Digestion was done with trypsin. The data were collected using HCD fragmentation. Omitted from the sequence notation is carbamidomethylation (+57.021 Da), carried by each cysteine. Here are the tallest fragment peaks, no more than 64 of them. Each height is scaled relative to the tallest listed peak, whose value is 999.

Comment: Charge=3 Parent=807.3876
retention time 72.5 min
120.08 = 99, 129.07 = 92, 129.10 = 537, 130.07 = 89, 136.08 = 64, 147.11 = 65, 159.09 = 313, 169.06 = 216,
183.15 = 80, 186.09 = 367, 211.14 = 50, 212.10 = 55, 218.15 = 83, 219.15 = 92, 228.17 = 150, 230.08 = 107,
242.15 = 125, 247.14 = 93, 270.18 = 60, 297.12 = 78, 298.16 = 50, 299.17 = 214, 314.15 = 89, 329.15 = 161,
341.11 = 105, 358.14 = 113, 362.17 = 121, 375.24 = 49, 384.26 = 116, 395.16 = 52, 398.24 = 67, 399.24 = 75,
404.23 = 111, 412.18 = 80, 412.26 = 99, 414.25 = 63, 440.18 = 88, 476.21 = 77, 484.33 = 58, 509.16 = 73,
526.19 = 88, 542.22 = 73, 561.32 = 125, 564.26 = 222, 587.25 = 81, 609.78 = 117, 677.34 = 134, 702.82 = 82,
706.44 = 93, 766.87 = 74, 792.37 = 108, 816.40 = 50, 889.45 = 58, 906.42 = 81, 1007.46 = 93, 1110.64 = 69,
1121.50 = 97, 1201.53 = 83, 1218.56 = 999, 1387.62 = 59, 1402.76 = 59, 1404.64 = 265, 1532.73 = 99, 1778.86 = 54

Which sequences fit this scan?
GQQNDVFVKWPNTNDICWAK - 99%

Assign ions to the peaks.
120.08 (Imm-F), 129.10 (y1-H2O), 147.11 (y1), 159.09 (Imm-W), 169.06 (b2-NH3), 186.09 (b2), 212.10 (internal-PN), 218.15 (y2), 219.15 (internal-VF-CO), 228.17 (internal-VK), 230.08 (internal-ND), 247.14 (internal-VF), 297.12 (b3-NH3), 314.15 (b3), 329.15 (internal-NDV), 358.14 (internal-QND), 362.17 (internal-DVF), 375.24 (internal-FVK), 404.23 (y3), 414.25 (internal-VKW), 476.21 (internal-NDVF), 526.19 (b5-NH3), 542.22 (internal-PNTND), 561.32 (internal-FVKW), 564.26 (y4), 609.78 (y10 2+), 677.34 (y5), 702.82 (y11 2+), 766.87 (y12 2+), 792.37 (y6), 816.40 (y13 2+), 906.42 (y7), 1007.46 (y8), 1121.50 (y9), 1201.53 (y10-NH3), 1218.56 (y10), 1404.64 (y11), 1532.73 (y12), 1778.86 (y14)